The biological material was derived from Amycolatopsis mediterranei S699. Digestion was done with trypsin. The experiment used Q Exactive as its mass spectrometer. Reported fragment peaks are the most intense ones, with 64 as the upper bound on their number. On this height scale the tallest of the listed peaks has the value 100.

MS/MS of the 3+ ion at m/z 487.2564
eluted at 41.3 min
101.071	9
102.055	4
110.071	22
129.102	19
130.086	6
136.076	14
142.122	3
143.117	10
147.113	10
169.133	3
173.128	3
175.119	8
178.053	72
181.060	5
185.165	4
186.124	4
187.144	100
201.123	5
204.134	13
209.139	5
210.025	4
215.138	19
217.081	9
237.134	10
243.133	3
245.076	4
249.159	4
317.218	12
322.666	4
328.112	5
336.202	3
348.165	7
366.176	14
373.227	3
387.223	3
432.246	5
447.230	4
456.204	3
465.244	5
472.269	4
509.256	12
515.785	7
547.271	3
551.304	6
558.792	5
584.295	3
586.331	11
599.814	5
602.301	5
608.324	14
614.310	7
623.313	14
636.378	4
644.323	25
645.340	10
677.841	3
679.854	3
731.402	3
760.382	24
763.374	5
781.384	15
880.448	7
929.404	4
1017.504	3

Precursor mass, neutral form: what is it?
Computed: 1458.747 Da. Method: (m/z − 1.00728) × 3.

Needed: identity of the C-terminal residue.
Lysine, written K.

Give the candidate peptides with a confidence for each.
TLEVHVHPDDLGK
Est. probability: 0.99

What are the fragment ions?
* 147.113 = y(1)
* 204.134 = y(2)
* 317.218 = y(3)
* 432.246 = y(4)
* 547.271 = y(5)
* 644.323 = y(6)
* 322.666 = y(6)++
* 781.384 = y(7)
* 880.448 = y(8)
* 1017.504 = y(9)
* 509.256 = y(9)++
* 558.792 = y(10)++
* 623.313 = y(11)++
* 679.854 = y(12)++
* 215.138 = b(2)
* 129.102 = y(1)-H2O
* 130.086 = y(1)-NH3
* 186.124 = y(2)-H2O
* 763.374 = y(7)-H2O
* 614.310 = y(11)-H2O++
* 187.144 = a(2)
* 209.139 = int VH-CO
* 237.134 = int VH
* 243.133 = int LE
* 328.112 = int PDD
* 336.202 = int VHV
* 348.165 = int EVH-H2O
* 366.176 = int EVH
* 465.244 = int EVHV
* 102.055 = imm E
* 110.071 = imm H

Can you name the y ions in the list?
y1, y2, y3, y4, y5, y6, y7, y8, y9, y10, y11 and y12.